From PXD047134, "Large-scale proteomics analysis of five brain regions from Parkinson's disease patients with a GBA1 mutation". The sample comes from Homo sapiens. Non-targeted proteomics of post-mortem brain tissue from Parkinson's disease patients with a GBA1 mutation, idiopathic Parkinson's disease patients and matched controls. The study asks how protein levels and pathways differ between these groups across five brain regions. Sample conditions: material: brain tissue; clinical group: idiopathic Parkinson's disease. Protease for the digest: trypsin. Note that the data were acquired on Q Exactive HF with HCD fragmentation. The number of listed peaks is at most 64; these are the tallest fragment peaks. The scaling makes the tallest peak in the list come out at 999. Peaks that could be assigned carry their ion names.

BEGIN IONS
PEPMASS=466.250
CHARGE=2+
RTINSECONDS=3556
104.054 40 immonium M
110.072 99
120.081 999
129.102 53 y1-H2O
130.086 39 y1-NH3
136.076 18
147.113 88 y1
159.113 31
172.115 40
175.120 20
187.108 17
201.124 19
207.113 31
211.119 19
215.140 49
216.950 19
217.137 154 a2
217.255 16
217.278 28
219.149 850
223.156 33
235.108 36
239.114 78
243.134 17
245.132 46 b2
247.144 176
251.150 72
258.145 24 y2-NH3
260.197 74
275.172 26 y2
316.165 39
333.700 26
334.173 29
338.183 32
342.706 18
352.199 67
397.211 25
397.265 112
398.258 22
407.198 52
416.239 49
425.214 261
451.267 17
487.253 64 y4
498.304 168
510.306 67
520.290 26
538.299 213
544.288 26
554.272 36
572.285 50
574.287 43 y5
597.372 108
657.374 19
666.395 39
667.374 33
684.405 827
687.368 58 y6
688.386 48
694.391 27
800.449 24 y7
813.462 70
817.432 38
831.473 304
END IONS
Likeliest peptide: MLLSPDQK, probability 90%
Elemental formula: C40H70N10O13S | Backbone bonds with an ion: 6 of 7 | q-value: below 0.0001 | From protein: Hepatic and glial cell adhesion molecule (HEPACAM, Q14CZ8) | Location: 193-200 | Precursor neutral mass: 930.485 Da | Order taken from the database: P5-D6
Probable second peptide in the scan: VFSVTHIK, charge 2, m/z 465.77; its peaks: b2 247.14, y2 260.20, y4 498.30, y5 597.37, y6 684.41, y7 831.47